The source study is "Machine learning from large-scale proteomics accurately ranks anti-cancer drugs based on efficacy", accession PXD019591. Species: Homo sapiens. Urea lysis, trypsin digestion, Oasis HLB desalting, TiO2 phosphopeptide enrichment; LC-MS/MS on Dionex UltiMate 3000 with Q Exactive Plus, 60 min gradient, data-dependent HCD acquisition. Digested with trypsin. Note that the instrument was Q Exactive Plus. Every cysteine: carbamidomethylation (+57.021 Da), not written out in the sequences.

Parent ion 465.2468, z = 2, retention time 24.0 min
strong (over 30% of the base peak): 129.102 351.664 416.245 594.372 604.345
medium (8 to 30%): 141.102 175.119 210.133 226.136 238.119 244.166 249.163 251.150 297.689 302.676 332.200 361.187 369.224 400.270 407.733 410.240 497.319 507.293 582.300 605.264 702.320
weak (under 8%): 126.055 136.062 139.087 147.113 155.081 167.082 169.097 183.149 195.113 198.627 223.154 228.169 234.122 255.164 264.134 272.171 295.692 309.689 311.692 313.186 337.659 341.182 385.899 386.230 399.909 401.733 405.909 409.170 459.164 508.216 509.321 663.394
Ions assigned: y1-H2O (129.102), y6-H3PO4 (604.345), y6(2+) (351.664), y6 (702.320), y6-H3PO4(2+) (302.676), y5 (605.264), y2 (244.166), y5-H3PO4 (507.293), y4-H3PO4 (410.240), int(PPPS[+79.9663]) (459.164), b2 (228.169), y4 (508.216), y3-H3PO4 (313.186), y1 (147.113)
Rank 1: KVPPPS[+79.9663]PK
How sure: high, 99%
Formula: C40H69N10O13P
Monoisotopic mass: 928.4783 Da
Precursor error: +0.8 ppm
Intensity explained: 40%
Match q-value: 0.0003
Residues whose order the peaks leave open: K1-V2, P5-S6